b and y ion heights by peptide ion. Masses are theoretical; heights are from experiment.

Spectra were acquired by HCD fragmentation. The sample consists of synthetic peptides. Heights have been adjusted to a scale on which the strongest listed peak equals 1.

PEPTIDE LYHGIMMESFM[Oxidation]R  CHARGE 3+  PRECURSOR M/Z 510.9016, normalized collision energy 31
175.119: 0.19 y1
235.115: 0.09 y3++
278.631: 0.06 y4++
322.154: 0.20 y2
358.183: 0.03 b6++
414.214: 0.16 b3
469.223: 0.32 y3
471.235: 0.34 b4
556.255: 1.00 y4
584.319: 0.67 b5
685.297: 0.73 y5
715.360: 0.96 b6
816.338: 0.24 y6
846.400: 0.23 b7
975.443: 0.09 b8

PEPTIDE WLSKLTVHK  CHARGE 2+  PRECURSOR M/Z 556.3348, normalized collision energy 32
147.113: 0.45 y1
284.172: 0.35 y2
300.171: 0.21 b2
363.237: 0.04 y6++
383.240: 0.09 y3
387.203: 0.09 b3
406.753: 0.10 y7++
463.295: 0.11 y8++
483.282: 0.17 b8++
597.372: 0.22 y5
725.467: 0.10 y6
729.429: 0.04 b6
812.499: 1.00 y7
828.498: 0.05 b7
925.583: 0.24 y8
965.557: 0.10 b8

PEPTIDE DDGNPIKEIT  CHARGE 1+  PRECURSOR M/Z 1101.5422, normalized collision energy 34
120.066: 0.02 y1
231.061: 0.19 b2
233.150: 0.03 y2
288.083: 0.14 b3
362.192: 0.02 y3
402.126: 1.00 b4
490.287: 0.72 y4
499.178: 0.64 b5
603.371: 0.02 y5
612.262: 0.36 b6
700.424: 0.33 y6
740.357: 0.12 b7
869.400: 0.86 b8
871.488: 0.05 y8
982.484: 0.33 b9
986.515: 0.02 y9

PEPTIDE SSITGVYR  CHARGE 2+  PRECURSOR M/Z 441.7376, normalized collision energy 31
175.071: 0.10 b2
175.119: 0.09 y1
288.155: 0.01 b3
298.164: 0.01 y5++
338.182: 0.05 y2
354.706: 0.01 y6++
389.203: 0.04 b4
437.251: 0.04 y3
494.272: 0.44 y4
595.320: 1.00 y5
708.404: 0.25 y6
795.436: 0.03 y7

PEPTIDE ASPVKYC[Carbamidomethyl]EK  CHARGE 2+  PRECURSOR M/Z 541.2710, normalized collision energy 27
147.113: 0.21 y1
159.076: 0.07 b2
276.155: 0.03 y2
462.236: 1.00 y7++
505.752: 0.16 y8++
599.249: 0.09 y4
727.344: 0.10 y5
826.413: 0.06 y6
923.466: 0.14 y7

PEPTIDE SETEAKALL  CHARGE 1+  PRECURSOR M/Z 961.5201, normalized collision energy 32
217.082: 0.15 b2
318.130: 0.21 b3
444.318: 0.27 y4
447.172: 0.26 b4
515.355: 0.10 y5
518.209: 0.27 b5
644.398: 0.06 y6
646.304: 0.15 b6
717.341: 1.00 b7
830.425: 0.47 b8

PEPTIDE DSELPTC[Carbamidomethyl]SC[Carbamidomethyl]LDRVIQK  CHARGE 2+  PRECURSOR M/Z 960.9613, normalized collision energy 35
147.113: 0.25 y1
203.066: 0.32 b2
275.171: 0.21 y2
332.109: 1.00 b3
445.193: 0.13 b4
639.818: 0.12 y10++
643.425: 0.47 y5
690.342: 0.07 y11++
738.869: 0.95 y12++
758.452: 0.08 y6
795.411: 0.19 y13++
871.536: 0.11 y7
1031.567: 0.16 y8
1118.599: 0.33 y9
1278.629: 0.24 y10
1379.677: 0.11 y11
1476.730: 0.79 y12

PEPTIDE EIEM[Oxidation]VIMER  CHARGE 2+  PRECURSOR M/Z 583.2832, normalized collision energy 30
175.119: 0.27 y1
243.134: 0.18 b2
304.162: 0.27 y2
372.177: 0.06 b3
397.699: 0.07 y6++
435.202: 0.93 y3
462.220: 0.08 y7++
518.762: 0.02 y8++
548.286: 1.00 y4
618.280: 0.03 b5
647.354: 0.68 y5
794.390: 0.30 y6
923.432: 0.57 y7
1036.517: 0.11 y8

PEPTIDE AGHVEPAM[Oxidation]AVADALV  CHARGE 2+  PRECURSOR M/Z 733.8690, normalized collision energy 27
118.086: 0.01 y1
231.170: 0.24 y2
266.125: 0.03 b3
302.207: 0.03 y3
365.193: 0.03 b4
405.184: 0.13 b8++
417.234: 0.02 y4
440.703: 0.52 b9++
488.271: 0.02 y5
490.237: 0.73 b10++
494.236: 0.21 b5
525.755: 0.34 b11++
583.269: 1.00 b12++
591.289: 0.01 b6
618.788: 0.61 b13++
662.326: 0.03 b7
675.330: 0.10 b14++
809.361: 0.12 b8
880.398: 0.27 b9
973.502: 0.02 y10
979.467: 0.19 b10
1050.504: 0.08 b11
1165.531: 0.09 b12
1236.568: 0.34 b13
1349.652: 0.01 b14